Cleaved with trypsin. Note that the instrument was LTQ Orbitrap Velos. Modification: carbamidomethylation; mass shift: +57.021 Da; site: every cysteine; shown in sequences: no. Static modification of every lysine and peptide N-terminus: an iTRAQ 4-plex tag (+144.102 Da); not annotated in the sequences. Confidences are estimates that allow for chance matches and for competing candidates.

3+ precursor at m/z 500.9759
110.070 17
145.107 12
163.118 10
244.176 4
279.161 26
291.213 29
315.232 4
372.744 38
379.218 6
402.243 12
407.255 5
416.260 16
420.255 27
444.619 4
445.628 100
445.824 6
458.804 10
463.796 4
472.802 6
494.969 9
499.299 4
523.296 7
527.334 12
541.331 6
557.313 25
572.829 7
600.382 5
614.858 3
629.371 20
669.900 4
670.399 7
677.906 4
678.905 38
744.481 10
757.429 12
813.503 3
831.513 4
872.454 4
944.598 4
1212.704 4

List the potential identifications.
1. VLKDSLHEK (very strong, 99%)

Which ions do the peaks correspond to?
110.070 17 immonium H
145.107 12 whole tag
163.118 10 ?
244.176 4 b(1)
279.161 26 y(3)^2
291.213 29 y(1)
315.232 4 b(3)^2
372.744 38 b(4)^2
379.218 6 y(5)^2
402.243 12 y(2)-H2O
407.255 5 b(5)-H2O^2
416.260 16 b(5)^2
420.255 27 y(2)
444.619 4 ?
445.628 100 ?
445.824 6 ?
458.804 10 ?
463.796 4 b(6)-H2O^2
472.802 6 b(6)^2
494.969 9 precursor-H2O^3
499.299 4 ?
523.296 7 ?
527.334 12 ?
541.331 6 b(7)^2
557.313 25 y(3)
572.829 7 y(7)^2
600.382 5 ?
614.858 3 ?
629.371 20 y(8)^2
669.900 4 ?
670.399 7 y(4)
677.906 4 ?
678.905 38 ?
744.481 10 b(4)
757.429 12 y(5)
813.503 3 b(5)-H2O
831.513 4 b(5)
872.454 4 y(6)
944.598 4 b(6)
1212.704 4 ?

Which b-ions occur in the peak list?
b1, b3, b4, b5, b6 and b7.